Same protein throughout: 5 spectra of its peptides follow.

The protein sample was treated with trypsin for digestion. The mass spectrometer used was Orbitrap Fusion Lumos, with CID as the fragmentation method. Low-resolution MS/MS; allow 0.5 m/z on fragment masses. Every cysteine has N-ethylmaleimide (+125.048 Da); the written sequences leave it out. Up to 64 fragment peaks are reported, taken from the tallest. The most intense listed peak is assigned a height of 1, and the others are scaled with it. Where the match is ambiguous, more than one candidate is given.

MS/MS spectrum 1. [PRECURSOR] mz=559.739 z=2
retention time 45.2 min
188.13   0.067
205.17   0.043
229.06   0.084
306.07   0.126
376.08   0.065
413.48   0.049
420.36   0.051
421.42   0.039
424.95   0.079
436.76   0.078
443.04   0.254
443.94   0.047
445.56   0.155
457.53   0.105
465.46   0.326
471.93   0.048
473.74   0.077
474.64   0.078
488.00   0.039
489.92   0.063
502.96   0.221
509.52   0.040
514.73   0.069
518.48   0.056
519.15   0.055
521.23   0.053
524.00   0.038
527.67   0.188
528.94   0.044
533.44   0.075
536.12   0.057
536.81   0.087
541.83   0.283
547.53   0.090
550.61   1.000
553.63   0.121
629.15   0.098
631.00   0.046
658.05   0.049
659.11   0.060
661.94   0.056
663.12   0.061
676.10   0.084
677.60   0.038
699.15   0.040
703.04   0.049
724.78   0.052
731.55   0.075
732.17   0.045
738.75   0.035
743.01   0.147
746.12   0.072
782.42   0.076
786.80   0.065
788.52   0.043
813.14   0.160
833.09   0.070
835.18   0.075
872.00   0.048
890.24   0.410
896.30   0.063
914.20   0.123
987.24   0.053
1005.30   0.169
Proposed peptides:
- IDM[Oxidation]NWHTW - high, 99%
Peak labels:
m/z 229.06: b2
m/z 306.07: y2
m/z 376.08: b3
m/z 443.04: y3
m/z 443.94: y3 13C
m/z 445.56: y6^2
m/z 457.53: b7^2
m/z 502.96: y7^2
m/z 550.61: p-H2O^2
m/z 629.15: y4
m/z 658.05: b5-H2O
m/z 659.11: b5-NH3
m/z 676.10: b5
m/z 813.14: b6
m/z 890.24: y6
m/z 896.30: b7-H2O
m/z 914.20: b7
m/z 987.24: y7-H2O
m/z 1005.30: y7

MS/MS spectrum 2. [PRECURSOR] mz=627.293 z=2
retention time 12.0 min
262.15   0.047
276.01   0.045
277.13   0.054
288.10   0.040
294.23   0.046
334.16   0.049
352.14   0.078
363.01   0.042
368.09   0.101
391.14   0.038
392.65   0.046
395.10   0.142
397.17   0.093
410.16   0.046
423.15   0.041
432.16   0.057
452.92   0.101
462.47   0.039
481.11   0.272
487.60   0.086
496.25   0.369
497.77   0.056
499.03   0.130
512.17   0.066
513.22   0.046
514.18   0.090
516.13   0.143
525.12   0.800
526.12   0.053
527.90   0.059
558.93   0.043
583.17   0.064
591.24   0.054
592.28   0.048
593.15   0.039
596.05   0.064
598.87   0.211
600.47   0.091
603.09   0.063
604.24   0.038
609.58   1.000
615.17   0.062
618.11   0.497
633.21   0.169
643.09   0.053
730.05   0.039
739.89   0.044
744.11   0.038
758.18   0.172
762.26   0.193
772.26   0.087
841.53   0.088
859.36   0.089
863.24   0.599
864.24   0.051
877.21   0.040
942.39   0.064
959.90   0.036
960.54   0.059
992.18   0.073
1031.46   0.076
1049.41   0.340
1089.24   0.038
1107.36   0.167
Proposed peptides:
- GFGETEHTTFK - high, 99%
Peak labels:
m/z 262.15: b3
m/z 276.01: y2-H2O
m/z 277.13: y2-NH3
m/z 363.01: a4
m/z 391.14: b4
m/z 395.10: y3
m/z 432.16: y7^2
m/z 487.60: y8-H2O^2
m/z 496.25: y4
m/z 516.13: y9-H2O^2
m/z 525.12: y9^2
m/z 598.87: y10^2
m/z 603.09: b6-H2O
m/z 615.17: y5-H2O
m/z 618.11: p-H2O^2
m/z 633.21: y5
m/z 758.18: b7
m/z 762.26: y6
m/z 859.36: b8
m/z 863.24: y7
m/z 864.24: y7 13C
m/z 1031.46: y9-H2O
m/z 1049.41: y9
m/z 1107.36: b10

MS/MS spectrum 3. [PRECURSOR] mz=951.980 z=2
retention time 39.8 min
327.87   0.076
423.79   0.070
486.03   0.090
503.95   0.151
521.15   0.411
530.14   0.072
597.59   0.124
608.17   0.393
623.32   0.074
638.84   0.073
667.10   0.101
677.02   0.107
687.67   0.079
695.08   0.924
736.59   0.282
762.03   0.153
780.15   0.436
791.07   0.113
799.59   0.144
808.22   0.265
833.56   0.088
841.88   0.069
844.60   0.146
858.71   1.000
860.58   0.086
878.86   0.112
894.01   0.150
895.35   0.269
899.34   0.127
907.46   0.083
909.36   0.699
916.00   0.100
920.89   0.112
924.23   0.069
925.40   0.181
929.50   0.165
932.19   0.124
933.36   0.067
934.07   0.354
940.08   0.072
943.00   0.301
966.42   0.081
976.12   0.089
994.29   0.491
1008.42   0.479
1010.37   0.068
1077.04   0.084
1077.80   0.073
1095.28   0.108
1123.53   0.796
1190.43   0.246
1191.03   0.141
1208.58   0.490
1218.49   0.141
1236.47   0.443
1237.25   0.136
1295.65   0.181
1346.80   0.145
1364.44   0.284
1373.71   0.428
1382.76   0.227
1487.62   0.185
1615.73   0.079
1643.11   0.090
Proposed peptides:
- SVTQNHLDVTISSPNYK - high, 99%
Peak labels:
m/z 521.15: y4
m/z 530.14: b5
m/z 608.17: y5
m/z 667.10: b6
m/z 687.67: y12^2
m/z 695.08: y6
m/z 780.15: b7
m/z 808.22: y7
m/z 858.71: y15^2
m/z 878.86: b16^2
m/z 895.35: b8
m/z 909.36: y8
m/z 943.00: p-H2O^2
m/z 966.42: a9
m/z 994.29: b9
m/z 1008.42: y9
m/z 1095.28: b10
m/z 1123.53: y10
m/z 1190.43: b11-H2O
m/z 1208.58: b11
m/z 1218.49: y11-H2O
m/z 1236.47: y11
m/z 1295.65: b12
m/z 1364.44: b13-H2O
m/z 1373.71: y12
m/z 1382.76: b13
m/z 1487.62: y13
m/z 1615.73: y14

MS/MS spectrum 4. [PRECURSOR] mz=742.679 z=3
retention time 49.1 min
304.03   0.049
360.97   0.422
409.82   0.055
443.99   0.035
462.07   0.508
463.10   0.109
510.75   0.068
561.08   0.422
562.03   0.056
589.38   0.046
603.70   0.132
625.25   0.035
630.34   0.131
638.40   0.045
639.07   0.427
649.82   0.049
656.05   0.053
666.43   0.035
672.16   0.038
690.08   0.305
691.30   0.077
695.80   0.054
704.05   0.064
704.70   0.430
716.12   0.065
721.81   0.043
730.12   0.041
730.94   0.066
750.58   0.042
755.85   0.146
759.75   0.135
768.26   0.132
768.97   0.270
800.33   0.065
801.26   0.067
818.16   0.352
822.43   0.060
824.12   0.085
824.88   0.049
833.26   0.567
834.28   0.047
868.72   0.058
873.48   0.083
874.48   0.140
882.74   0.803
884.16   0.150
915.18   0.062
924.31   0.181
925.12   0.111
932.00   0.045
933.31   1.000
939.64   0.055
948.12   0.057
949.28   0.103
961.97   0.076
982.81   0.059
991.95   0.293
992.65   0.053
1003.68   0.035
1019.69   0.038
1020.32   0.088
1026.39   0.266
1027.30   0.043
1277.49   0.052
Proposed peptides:
- GWSQTRPTYEAMQEVTGER - high, 99%
Peak labels:
m/z 304.03: y2
m/z 360.97: y3
m/z 443.99: y4-H2O
m/z 462.07: y4
m/z 463.10: y4 13C
m/z 510.75: y9^2
m/z 561.08: y5
m/z 562.03: y5 13C
m/z 603.70: b10^2
m/z 630.34: b11-H2O^2
m/z 639.07: b11^2
m/z 672.16: y6-H2O
m/z 690.08: y6
m/z 704.70: b12^2
m/z 716.12: b6
m/z 755.85: y13^2
m/z 759.75: b13-H2O^2
m/z 768.97: b13^2
m/z 801.26: y7-NH3
m/z 818.16: y7
m/z 824.12: b14-H2O^2
m/z 833.26: b14^2
m/z 882.74: b15^2
m/z 884.16: y15^2
m/z 924.31: b16-H2O^2
m/z 933.31: b16^2
m/z 949.28: y8
m/z 961.97: b17^2
m/z 982.81: y17-H2O^2
m/z 991.95: y17^2
m/z 1020.32: y9
m/z 1026.39: b18^2
m/z 1277.49: b11

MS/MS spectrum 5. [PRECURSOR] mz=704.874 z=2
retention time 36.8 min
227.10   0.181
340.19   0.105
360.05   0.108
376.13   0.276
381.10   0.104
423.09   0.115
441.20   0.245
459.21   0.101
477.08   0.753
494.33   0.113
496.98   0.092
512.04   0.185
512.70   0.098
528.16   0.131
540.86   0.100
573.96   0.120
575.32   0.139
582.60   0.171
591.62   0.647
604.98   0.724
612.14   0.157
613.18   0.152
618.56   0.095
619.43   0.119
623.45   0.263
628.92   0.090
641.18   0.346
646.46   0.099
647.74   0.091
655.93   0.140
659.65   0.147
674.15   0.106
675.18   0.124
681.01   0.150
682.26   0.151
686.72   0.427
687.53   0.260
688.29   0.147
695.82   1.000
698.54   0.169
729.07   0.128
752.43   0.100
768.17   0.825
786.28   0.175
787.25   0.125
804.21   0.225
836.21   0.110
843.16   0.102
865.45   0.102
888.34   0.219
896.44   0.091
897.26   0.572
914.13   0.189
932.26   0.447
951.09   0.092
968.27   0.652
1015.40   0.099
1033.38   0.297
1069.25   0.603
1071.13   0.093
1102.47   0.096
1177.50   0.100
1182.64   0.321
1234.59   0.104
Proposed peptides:
- ILLTAEYQTSNR - high, 99%
Peak labels:
m/z 227.10: b2
m/z 340.19: b3
m/z 376.13: y3
m/z 423.09: b4-H2O
m/z 441.20: b4
m/z 477.08: y4
m/z 512.04: b5
m/z 591.62: y10^2
m/z 604.98: y5
m/z 641.18: b6
m/z 695.82: p-H2O^2
m/z 768.17: y6
m/z 786.28: b7-H2O
m/z 804.21: b7
m/z 897.26: y7
m/z 932.26: b8
m/z 968.27: y8
m/z 1015.40: b9-H2O
m/z 1033.38: b9
m/z 1069.25: y9
m/z 1102.47: b10-H2O
m/z 1182.64: y10
m/z 1234.59: b11

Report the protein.
Sucrase-isomaltase, intestinal (Mgam, A0A571BF69).